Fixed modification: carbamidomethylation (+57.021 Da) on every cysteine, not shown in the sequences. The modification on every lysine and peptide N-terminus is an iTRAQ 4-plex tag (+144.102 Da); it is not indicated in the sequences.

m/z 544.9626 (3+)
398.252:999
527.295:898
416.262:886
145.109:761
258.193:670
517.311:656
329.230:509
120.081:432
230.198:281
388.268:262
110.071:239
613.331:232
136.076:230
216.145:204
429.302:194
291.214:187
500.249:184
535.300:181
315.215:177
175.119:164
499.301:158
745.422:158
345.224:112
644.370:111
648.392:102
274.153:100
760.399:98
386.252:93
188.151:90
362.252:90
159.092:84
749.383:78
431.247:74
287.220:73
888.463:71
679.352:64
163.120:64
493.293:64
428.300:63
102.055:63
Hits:
#1 EPELFQTVAEGLR 0.90
#2 EPELFQTVEAGLR 0.05
Chemical formula: C70[13C]3H117N18[15N]O23 | Monoisotopic mass: 1631.8641 Da | Error: +1.2 ppm | Backbone bonds with an ion: 8 of 12 | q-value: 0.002 | From protein: EH domain-containing protein 1 (Ehd1, Q9WVK4) | Protein's organism: Mus musculus | Precursor neutral mass: 1631.866 Da | Residues whose order the peaks leave open: P2-E3, V8-E10, G11-L12
Labelled peaks for the leading candidate:
398.252:999 ?
527.295:898 y5-H2O
416.262:886 ?
145.109:761 intact tag
258.193:670 ?
517.311:656 ?
329.230:509 ?
120.081:432 imm. F
230.198:281 ?
388.268:262 ?
110.071:239 ?
613.331:232 b4
136.076:230 ?
216.145:204 ?
429.302:194 ?
291.214:187 ?
500.249:184 b3
535.300:181 ?
315.215:177 ?
175.119:164 y1
499.301:158 ?
745.422:158 y7
345.224:112 y3
644.370:111 y6
648.392:102 ?
274.153:100 b1
760.399:98 b5
386.252:93 ?
188.151:90 ?
362.252:90 ?
159.092:84 ?
749.383:78 ?
431.247:74 ?
287.220:73 ?
888.463:71 b6
679.352:64 ?
163.120:64 ?
493.293:64 ?
428.300:63 ?
102.055:63 imm. E

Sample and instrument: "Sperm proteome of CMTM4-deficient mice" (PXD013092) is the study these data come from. organism=Mus musculus. The sample: material: sperm; itraq mix: Cmtm4 knockout and wild type. Digestion protease: trypsin. The mass spectrometer was Q Exactive.